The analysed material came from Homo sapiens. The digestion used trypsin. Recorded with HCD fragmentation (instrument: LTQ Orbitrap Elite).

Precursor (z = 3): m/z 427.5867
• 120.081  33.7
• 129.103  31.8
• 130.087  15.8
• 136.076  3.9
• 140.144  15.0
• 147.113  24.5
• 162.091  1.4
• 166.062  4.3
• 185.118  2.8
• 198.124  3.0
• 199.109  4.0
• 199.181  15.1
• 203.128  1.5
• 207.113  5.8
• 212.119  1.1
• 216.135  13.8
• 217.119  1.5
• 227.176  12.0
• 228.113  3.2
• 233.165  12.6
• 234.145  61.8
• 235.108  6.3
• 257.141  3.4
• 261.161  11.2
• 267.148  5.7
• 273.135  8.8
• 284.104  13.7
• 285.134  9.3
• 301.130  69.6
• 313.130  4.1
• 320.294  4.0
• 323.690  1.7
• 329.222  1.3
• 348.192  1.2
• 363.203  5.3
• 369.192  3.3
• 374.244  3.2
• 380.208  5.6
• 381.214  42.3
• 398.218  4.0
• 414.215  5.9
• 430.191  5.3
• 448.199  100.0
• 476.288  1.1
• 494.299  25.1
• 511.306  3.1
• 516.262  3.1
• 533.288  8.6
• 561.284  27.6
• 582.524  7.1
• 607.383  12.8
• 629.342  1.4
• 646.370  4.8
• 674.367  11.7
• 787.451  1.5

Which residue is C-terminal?
Lysine, i.e. K.

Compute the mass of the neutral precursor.
Neutral mass: 1279.738 Da; formula: (m/z − 1.00728) × 3.

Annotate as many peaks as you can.
mz,ion
147.113,y1
234.145,y2
381.214,y3
494.299,y4
607.383,y5
301.130,b2
448.199,b3
561.284,b4
674.367,b5
787.451,b6
129.103,y1-H2O
130.087,y1-NH3
216.135,y2-H2O
217.119,y2-NH3
363.203,y3-H2O
476.288,y4-H2O
430.191,b3-H2O
273.135,a2
533.288,a4
646.370,a5
199.181,LI-CO internal
207.113,FS-CO internal
227.176,LI internal
233.165,FL-CO internal
235.108,FS internal
257.141,HF-CO internal
261.161,FL internal
285.134,HF internal
348.192,LFS internal
374.244,FLI internal
398.218,HFL internal
511.306,HFLI internal
120.081,imm. F
136.076,imm. Y

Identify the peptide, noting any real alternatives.
YHFLILLFSK
Posterior probability: 99%

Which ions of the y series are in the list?
y1, y2, y3, y4 and y5.

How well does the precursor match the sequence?
The mass error is +4.2 ppm, as the calculated m/z is 427.5849.

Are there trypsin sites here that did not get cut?
Missed cleavages: none.

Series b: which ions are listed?
b2, b3, b4, b5 and b6.